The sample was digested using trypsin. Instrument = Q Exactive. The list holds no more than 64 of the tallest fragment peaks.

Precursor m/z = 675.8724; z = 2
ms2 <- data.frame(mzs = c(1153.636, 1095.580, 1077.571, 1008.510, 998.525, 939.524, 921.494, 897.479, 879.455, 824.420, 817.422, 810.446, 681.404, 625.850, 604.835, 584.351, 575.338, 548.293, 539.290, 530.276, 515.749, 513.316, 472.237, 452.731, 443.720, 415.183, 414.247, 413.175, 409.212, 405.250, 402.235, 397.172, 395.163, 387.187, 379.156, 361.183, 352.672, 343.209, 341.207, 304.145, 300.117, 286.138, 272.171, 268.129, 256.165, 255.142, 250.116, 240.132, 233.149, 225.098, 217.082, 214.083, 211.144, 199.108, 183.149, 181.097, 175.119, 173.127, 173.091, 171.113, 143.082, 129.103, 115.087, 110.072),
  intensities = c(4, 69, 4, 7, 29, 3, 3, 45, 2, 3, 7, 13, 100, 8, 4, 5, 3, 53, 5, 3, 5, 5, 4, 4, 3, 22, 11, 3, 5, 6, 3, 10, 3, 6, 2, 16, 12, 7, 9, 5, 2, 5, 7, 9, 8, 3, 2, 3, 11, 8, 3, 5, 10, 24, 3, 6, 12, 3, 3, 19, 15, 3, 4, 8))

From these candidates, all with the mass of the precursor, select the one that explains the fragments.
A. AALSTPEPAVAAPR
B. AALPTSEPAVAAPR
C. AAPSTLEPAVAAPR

B, which is AALPTSEPAVAAPR.

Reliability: 99%
Ion assignments:
681.404,y7
1095.580,y11
548.293,y11^2+
897.479,y9
998.525,y10
199.108,internal PT
415.183,internal PTSE
171.113,internal AV
143.082,b2
810.446,y8
175.119,y1
414.247,y4
211.144,internal LP
268.129,internal PTS-18
341.207,y7^2+
256.165,b3
272.171,y2
343.209,y3
181.097,internal PT-18
286.138,internal PTS
539.290,y11-18^2+
584.351,y6
513.316,y5
115.087,a2
1077.571,y11-18
604.835,y12^2+
217.082,internal SE
183.149,internal LP-28
255.142,y2-17
240.132,internal AAP